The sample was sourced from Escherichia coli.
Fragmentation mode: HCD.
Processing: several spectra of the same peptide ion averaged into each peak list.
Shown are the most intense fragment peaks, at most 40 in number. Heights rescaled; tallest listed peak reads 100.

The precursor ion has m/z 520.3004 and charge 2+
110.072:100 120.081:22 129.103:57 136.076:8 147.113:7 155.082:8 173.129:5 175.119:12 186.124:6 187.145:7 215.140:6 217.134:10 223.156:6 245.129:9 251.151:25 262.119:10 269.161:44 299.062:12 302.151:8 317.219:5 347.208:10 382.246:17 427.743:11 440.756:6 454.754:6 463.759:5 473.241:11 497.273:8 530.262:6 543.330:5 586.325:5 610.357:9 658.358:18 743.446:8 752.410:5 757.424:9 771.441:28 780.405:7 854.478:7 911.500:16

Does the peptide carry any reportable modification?
No modifications to list.

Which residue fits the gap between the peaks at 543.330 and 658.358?
Gap of 115.028 observed, consistent with residue mass 115.027 for aspartate (D).

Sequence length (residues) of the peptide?
Peptide length = 9 residues.

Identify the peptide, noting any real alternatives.
KGPFIDLHL
Confidence: 99%

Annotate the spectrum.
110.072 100 Imm-H
120.081 22 Imm-F
129.103 57 ?
136.076 8 ?
147.113 7 ?
155.082 8 int(GP)
173.129 5 ?
175.119 12 ?
186.124 6 b2
187.145 7 ?
215.140 6 ?
217.134 10 int(PF-CO)
223.156 6 ?
245.129 9 int(PF)
251.151 25 y2-H2O
262.119 10 ?
269.161 44 y2
299.062 12 ?
302.151 8 int(GPF)
317.219 5 ?
347.208 10 ?
382.246 17 y3
427.743 11 y7²⁺
440.756 6 ?
454.754 6 b8²⁺
463.759 5 ?
473.241 11 int(PFID)
497.273 8 y4
530.262 6 ?
543.330 5 b5
586.325 5 int(PFIDL)
610.357 9 y5
658.358 18 b6
743.446 8 a7
752.410 5 ?
757.424 9 y6
771.441 28 b7
780.405 7 ?
854.478 7 y7
911.500 16 y8

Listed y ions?
y2, y3, y4, y5, y6, y7 and y8.

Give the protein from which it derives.
Small ribosomal subunit protein uS19 (rpsS, P0A7U3), residues 7 to 15.